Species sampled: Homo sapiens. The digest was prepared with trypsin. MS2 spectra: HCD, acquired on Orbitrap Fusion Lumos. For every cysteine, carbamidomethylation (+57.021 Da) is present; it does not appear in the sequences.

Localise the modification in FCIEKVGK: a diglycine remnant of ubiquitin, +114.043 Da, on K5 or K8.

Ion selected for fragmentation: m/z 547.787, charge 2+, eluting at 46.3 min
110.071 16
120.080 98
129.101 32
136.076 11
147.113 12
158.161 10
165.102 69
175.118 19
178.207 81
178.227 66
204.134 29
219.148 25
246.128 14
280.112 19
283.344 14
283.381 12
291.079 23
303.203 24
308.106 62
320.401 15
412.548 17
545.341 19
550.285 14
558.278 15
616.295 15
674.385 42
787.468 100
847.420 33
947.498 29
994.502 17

Ion evidence (y1 at 147.113, y2 at 204.134 and y3 at 303.203) fits K5, not K8. So it is K5: FCIEK(gg)VGK.

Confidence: 0.99
Peak identities:
  120.080 imm F
  129.101 y1-H2O
  147.113 y1
  204.134 y2
  280.112 a2
  303.203 y3
  308.106 b2
  545.341 y4
  674.385 y5
  787.468 y6
  947.498 y7